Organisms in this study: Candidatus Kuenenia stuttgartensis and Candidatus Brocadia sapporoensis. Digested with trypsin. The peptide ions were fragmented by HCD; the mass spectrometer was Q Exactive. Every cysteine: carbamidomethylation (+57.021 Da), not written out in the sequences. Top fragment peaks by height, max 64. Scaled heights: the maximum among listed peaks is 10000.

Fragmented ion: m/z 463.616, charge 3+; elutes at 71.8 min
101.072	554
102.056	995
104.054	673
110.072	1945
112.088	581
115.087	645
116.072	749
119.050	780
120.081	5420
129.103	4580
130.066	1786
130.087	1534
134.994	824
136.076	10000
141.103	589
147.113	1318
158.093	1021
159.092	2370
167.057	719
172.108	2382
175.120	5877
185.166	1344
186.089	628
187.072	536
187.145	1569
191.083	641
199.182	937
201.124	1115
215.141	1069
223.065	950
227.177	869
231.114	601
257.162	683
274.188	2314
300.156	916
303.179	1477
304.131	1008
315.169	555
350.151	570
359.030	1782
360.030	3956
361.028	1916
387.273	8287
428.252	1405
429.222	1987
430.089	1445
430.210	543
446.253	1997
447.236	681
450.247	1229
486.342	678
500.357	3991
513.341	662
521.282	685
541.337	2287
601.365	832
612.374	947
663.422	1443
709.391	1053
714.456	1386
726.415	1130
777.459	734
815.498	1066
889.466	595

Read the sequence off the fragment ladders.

The precursor's neutral mass is 1387.826 Da, given m/z 463.616 and charge 3+.

y fragments, read from the C-terminus, starting with one water and one proton (19.018):
y1 175.120: +156.102 = R
y2 274.188: +99.068 = V
y3 387.273: +113.085 = L/I
y4 500.357: +113.084 = L/I
y5 663.422: +163.065 = Y
y6 777.459: +114.037 = N
The gap from the last y ion to the whole peptide (MH+) is 611.37, which corresponds to a gap that this step does not resolve

b ladder from the N-terminus, baseline proton = 1.007:
b? 315.169: +314.162 = a gap that may be K + W (this step gives no order)
b? 428.252: +113.083 = L/I
b? 541.337: +113.085 = L/I
b? 612.374: +71.037 = A
b? 726.415: +114.041 = N

Together the steps give <gap 314.162>LLANYLLVR, with each open stretch written as its mass. I and L are not distinguished.

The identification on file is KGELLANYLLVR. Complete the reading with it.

The gap of 314.162 is KGE, calculated 314.159.
Whole peptide: calculated 1387.819 Da, measured 1387.826.

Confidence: 0.99
Fragment matches:
  102.056 immonium E
  112.088 immonium R-17
  136.076 immonium Y
  158.093 y1-17
  175.120 y1
  257.162 y2-17
  274.188 y2
  300.156 int(GEL)
  315.169 b3
  387.273 y3
  428.252 b4
  500.357 y4
  513.341 a5
  541.337 b5
  612.374 b6
  663.422 y5
  709.391 b7-17
  726.415 b7
  777.459 y6